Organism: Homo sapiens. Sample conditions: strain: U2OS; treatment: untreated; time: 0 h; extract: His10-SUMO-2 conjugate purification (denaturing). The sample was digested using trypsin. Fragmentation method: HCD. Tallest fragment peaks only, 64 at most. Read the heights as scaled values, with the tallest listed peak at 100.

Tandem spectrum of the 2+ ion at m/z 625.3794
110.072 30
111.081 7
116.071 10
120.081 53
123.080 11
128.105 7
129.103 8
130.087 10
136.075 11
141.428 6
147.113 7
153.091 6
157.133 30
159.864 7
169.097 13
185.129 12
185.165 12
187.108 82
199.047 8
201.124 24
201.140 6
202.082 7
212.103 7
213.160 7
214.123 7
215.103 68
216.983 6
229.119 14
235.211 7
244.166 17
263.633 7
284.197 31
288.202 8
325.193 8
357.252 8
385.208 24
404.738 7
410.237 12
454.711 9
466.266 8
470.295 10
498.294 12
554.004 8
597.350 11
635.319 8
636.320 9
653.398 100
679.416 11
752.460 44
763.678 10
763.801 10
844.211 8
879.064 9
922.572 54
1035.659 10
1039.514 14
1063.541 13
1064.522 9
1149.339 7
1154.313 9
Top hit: N(+0.98)VLGLVPQALPK, very strong
Modifications: deamidation on N1; Calculated mass: 1248.7442 Da; Precursor error: +0.1 ppm; Protein match: Zinc finger protein 687 (ZNF687, Q8N1G0); Location: 440-451; Protein's organism: Homo sapiens
Peak labels: y1-H2O at 129.103, y1-NH3 at 130.087, y1 at 147.113, internal AL-CO at 157.133, internal AL at 185.129, internal VL-CO at 185.165, a2 at 187.108, internal VL at 213.160, b2 at 215.103, y2 at 244.166, internal LGL at 284.197, y3 at 357.252, b4 at 385.208, internal PQAL at 410.237, a5 at 470.295, b5 at 498.294, y6 at 653.398, y7 at 752.460, y9 at 922.572, y10 at 1035.659